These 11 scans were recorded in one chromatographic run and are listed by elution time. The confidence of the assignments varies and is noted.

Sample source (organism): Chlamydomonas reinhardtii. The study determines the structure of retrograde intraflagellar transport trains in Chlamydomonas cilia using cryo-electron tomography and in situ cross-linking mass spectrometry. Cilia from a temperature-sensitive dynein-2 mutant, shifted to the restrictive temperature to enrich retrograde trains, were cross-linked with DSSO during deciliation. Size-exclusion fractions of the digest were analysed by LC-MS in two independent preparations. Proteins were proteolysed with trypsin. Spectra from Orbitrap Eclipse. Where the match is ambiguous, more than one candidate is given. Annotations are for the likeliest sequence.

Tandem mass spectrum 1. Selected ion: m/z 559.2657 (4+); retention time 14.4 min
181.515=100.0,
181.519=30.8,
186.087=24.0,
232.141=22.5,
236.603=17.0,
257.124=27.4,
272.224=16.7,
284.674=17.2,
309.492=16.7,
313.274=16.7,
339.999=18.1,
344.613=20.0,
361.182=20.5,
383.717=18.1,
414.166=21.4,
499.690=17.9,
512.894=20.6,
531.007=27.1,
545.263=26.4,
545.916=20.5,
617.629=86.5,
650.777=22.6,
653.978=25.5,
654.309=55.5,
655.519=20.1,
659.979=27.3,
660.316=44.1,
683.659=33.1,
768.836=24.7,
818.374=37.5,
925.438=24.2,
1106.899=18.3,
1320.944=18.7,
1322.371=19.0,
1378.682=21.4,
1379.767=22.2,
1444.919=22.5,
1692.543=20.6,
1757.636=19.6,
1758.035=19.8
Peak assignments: 232.141: y2 +GR, 361.182: y3 +E, 650.777: y11^2+, 768.836: y13^2+ +VH, 512.894: y13^3+, 818.374: y14^2+ +V, 545.916: y14^3+, 925.438: y16^2+ +TL, 659.979: y17^3+ +Q, 683.659: y18^3+ +A, 186.087: b3 +GGA, 257.124: b4 +A, 660.316: y17^3+ isotope
Possible peptides: {"GGAAQTLVVHHGKEEDEDEGR": "90%"}

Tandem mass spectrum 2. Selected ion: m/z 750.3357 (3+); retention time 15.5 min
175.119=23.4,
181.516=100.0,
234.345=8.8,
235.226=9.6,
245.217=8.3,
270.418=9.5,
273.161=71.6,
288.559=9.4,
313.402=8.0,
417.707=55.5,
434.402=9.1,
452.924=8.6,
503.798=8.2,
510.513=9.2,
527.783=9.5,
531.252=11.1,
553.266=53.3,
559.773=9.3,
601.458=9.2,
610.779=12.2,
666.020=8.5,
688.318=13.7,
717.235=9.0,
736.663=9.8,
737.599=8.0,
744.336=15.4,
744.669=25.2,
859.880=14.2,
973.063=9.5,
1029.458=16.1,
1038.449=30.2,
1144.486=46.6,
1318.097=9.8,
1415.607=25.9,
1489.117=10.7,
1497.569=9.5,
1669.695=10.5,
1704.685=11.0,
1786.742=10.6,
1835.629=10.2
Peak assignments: 175.119: y1 +R, 273.161: y4^2+ +VRD, 417.707: y7^2+ +SSD, 553.266: y10^2+ +VGD, 610.779: y11^2+ +D, 859.880: y17^2+, 688.318: y20^3+ +STR, 531.252: b5, 1029.458: b11, 1144.486: b12 +D, 1415.607: b15 +VGD, 1704.685: b18 +SSD, 1786.742: b19-NH3, 744.336: precursor-H2O^3+, 744.669: precursor-NH3^3+
Possible peptides: {"GESTRPSAAGDDVGDSSDVRDR": "90%"}

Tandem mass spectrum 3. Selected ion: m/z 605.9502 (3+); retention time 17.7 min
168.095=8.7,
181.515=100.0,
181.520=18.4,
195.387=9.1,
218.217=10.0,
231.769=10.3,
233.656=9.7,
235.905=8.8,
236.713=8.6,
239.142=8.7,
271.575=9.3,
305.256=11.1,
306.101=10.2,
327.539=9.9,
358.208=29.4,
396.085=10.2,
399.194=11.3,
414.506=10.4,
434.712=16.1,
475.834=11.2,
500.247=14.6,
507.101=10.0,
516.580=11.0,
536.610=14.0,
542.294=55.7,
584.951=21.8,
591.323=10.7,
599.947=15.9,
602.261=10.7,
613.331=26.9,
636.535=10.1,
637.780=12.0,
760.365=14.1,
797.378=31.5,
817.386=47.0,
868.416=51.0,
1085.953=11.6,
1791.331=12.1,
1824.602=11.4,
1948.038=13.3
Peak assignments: 358.208: y4, 542.294: y6 +PS, 613.331: y7 +A, 760.365: y8 +M(+15.99), 817.386: y9 +G, 500.247: b6, 797.378: b9 +PAE, 399.194: b9^2+, 868.416: b10 +A, 434.712: b10^2+, 602.261: b13^2+ +MGM(+15.99), 637.780: b14^2+ +A, 599.947: precursor-H2O^3+
Possible peptides: {"KAGGGEPAEAMGM(+15.99)APSPGGK": "90%"}

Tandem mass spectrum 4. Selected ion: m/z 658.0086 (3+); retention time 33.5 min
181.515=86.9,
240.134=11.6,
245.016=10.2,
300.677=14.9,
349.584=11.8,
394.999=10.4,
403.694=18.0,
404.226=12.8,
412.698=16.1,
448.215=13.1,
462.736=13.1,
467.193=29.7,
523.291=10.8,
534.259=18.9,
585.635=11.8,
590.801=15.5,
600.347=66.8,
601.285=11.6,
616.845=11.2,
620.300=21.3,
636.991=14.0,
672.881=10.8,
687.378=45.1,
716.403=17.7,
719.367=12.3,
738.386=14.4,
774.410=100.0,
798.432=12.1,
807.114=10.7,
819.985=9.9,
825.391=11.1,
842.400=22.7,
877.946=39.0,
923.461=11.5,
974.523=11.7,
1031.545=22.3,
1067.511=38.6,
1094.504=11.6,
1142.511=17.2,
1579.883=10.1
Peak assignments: 404.226: y4, 600.347: y6 +PV, 300.677: y6^2+, 687.378: y7 +S, 774.410: y8 +S, 974.523: y10 +SL, 1031.545: y11 +G, 240.134: b3 +APA, 842.400: b10, 923.461: b11-H2O, 1067.511: b13-H2O
Possible peptides: {"APAAQGSATSVGSLSSPVSAAR": "90%"}

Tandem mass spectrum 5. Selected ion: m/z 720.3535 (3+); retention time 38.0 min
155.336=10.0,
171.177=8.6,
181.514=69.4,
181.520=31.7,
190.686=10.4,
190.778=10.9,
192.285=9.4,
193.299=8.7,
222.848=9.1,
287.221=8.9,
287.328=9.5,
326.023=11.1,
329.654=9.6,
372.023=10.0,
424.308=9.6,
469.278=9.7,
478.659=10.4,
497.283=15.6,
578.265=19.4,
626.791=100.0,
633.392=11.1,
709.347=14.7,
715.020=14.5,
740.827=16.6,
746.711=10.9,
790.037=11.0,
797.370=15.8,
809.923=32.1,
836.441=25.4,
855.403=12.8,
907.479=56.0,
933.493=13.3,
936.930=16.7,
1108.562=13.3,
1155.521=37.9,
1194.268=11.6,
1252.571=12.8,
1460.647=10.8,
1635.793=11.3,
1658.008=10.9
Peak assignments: 497.283: y5, 1155.521: y11, 578.265: y11^2+, 1252.571: y12 +P, 626.791: y12^2+, 836.441: b8, 907.479: b9 +A
Possible peptides: {"LHWTIGGAAPPANDC(+57.02)TGPAPR": "60%"}

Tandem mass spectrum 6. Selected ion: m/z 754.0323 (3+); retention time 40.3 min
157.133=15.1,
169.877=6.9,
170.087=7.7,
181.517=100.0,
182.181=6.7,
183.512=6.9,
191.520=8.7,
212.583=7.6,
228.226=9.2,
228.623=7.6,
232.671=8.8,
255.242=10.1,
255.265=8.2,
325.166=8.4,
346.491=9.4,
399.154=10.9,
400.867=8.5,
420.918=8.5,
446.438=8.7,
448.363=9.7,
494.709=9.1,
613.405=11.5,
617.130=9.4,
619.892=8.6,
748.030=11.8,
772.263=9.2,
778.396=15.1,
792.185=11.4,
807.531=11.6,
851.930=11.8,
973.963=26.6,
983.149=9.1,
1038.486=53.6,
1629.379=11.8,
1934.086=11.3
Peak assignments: 778.396: y13^2+, 851.930: y14^2+ +F, 973.963: y16^2+ +DE, 1038.486: y17^2+ +E, 157.133: a2, 748.030: precursor-H2O^3+
Possible peptides: {"ALEDEFETERTEIVNAHTR": "60%"}

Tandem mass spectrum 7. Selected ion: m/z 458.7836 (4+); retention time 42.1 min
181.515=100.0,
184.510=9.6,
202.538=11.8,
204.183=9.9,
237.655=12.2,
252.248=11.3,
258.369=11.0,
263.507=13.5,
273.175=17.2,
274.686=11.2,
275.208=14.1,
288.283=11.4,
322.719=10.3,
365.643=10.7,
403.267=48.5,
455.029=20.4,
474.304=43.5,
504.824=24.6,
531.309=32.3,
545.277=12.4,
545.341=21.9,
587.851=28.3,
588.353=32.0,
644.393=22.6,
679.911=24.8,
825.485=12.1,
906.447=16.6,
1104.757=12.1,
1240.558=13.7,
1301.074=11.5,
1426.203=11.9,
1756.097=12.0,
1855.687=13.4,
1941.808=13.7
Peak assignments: 275.208: y2 +KK, 403.267: y4 +GA, 474.304: y5 +A, 237.655: y5^2+, 545.341: y6 +A, 273.175: y6^2+, 825.485: b7, 531.309: b9^2+ +HV, 587.851: b10^2+ +L, 644.393: b11^2+ +L, 679.911: b12^2+ +A, 588.353: b10^2+ isotope
Possible peptides: {"NKQVELLHVLLAAGAKK": "90%"}

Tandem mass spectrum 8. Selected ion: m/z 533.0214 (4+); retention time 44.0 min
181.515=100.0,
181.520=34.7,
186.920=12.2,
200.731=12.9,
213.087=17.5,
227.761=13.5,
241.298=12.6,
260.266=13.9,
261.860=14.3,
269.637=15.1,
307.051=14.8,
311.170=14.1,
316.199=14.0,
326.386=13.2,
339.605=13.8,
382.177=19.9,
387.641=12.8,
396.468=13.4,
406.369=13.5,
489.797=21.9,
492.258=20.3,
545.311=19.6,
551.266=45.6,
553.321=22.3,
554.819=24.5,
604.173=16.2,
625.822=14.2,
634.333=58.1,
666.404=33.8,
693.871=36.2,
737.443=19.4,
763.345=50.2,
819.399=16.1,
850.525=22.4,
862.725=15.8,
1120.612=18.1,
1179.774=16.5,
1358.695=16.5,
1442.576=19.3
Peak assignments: 553.321: y5, 666.404: y6 +L, 737.443: y7 +A, 850.525: y8 +L, 489.797: y9^2+ +Q, 634.333: y11^2+ +C(+57.02)E, 551.266: b5, 763.345: b7 +PD, 382.177: b7^2+, 545.311: y10-H2O^2+, 625.822: y11-NH3^2+
Possible peptides: {"KAGMYPDVC(+57.02)EQLALGHLAR": "90%"}

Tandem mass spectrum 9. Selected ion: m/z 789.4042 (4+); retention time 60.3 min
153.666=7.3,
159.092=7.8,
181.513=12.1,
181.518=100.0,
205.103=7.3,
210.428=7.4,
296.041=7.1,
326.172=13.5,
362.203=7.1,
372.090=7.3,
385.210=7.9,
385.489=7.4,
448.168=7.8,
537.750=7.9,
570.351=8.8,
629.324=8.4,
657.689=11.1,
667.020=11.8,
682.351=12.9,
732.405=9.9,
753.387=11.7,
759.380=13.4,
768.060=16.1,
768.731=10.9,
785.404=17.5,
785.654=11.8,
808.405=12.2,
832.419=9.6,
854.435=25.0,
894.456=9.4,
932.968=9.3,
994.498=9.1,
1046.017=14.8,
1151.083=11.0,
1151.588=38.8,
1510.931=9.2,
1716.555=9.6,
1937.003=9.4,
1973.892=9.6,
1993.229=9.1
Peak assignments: 362.203: y3 +QSK, 732.405: y6 +AWL, 994.498: y8 +DF, 1046.017: y17^2+, 1151.083: y19^2+ +PI, 682.351: b7, 753.387: b8 +A, 854.435: b9 +T, 894.456: b17^2+, 759.380: b21^3+, 808.405: b22^3+ +F, 326.172: int PVE, 159.092: W immonium
Possible peptides: {"KGNGPVEATPIDISHRDPIYDFAWLQSK": "90%"}

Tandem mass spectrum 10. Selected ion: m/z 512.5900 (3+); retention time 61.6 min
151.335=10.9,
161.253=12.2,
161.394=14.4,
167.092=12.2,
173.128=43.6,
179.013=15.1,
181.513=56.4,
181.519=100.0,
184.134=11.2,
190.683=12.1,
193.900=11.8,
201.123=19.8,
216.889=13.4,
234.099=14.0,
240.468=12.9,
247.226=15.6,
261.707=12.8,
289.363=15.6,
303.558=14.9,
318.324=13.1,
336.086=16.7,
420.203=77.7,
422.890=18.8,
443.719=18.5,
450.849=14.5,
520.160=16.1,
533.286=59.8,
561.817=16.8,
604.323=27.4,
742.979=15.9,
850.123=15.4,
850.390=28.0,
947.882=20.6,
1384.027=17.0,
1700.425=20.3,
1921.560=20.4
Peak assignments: 420.203: y4, 533.286: y5 +I, 604.323: y6 +A, 850.390: y8 +DM, 201.123: b2 +SL, 173.128: a2
Possible peptides: {"SLGEVTVDMAIGGMR": "90%"}

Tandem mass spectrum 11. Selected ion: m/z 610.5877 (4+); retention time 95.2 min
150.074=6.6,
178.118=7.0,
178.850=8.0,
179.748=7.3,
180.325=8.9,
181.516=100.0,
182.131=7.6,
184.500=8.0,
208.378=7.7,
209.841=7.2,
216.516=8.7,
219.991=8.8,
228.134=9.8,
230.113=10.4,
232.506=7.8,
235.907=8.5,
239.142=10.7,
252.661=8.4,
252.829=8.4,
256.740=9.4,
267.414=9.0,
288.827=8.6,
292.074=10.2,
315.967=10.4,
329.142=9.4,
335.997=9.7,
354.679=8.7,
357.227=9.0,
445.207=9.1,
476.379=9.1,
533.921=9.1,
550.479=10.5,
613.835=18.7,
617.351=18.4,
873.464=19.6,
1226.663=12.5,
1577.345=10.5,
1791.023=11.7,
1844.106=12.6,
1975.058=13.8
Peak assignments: 617.351: y5, 873.464: y7 +QQ, 230.113: b2 +TQ, 1226.663: b11, 613.835: b11^2+
Possible peptides: {"TQLEDLLKDLGLVQQQIDIEK": "60%"}